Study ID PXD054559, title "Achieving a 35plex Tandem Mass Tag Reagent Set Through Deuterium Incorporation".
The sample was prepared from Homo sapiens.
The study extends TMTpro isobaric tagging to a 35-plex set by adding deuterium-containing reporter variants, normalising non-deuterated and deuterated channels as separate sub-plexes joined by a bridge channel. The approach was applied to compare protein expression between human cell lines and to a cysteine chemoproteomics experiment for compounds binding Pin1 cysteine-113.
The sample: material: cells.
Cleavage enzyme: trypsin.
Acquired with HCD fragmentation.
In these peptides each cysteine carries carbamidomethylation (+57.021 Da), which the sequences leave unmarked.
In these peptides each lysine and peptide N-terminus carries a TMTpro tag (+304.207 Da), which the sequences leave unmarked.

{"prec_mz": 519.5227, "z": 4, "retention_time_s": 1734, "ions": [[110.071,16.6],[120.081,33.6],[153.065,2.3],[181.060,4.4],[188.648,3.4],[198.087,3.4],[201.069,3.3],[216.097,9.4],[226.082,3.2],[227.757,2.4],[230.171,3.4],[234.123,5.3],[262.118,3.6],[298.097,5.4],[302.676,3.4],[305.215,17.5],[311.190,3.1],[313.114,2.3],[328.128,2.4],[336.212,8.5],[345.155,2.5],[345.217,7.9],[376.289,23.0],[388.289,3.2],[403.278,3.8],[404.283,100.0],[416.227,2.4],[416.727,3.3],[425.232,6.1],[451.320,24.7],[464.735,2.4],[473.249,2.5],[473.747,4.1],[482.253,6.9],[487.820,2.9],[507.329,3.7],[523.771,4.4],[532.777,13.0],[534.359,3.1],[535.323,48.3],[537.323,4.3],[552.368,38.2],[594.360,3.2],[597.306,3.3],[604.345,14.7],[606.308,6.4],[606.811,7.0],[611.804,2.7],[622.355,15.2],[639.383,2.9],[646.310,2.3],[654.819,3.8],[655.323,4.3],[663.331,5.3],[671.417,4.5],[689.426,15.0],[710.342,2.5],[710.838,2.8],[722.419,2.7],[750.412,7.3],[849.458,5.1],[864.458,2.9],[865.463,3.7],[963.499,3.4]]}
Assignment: VMSQNFTNCHTK, very strong
Explained intensity: 86% | Bonds covered: 11 of 11 | Source protein: Ras GTPase-activating protein-binding protein 1 (G3BP1, Q13283) | Residues: 65-76 | Neutral mass: 2074.062 Da | Stretches of unproven order: none
Ion assignments: 110.071 immonium H | 120.081 immonium F | 198.087 internal SQ-H2O | 216.097 internal SQ | 234.123 internal NF-CO | 262.118 internal NF | 298.097 internal CH | 305.215 intact tag | 336.212 y3-H2O 2+ | 345.217 y3 2+ | 376.289 a1 | 404.283 b1 | 416.227 y4-H2O 2+ | 425.232 y4 2+ | 451.320 y1 | 473.249 y5-H2O 2+ | 482.253 y5 2+ | 507.329 a2 | 523.771 y6-H2O 2+ | 532.777 y6 2+ | 534.359 y2-H2O | 535.323 b2 | 552.368 y2 | 594.360 a3 | 597.306 y7-H2O 2+ | 604.345 b3-H2O | 606.308 y7 2+ | 606.811 y7 2+ isotope | 622.355 b3 | 654.819 y8-NH3 2+ | 655.323 y8-NH3 2+ isotope | 663.331 y8 2+ | 671.417 y3-H2O | 689.426 y3 | 722.419 a4 | 750.412 b4 | 849.458 y4 | 864.458 b5 | 963.499 y5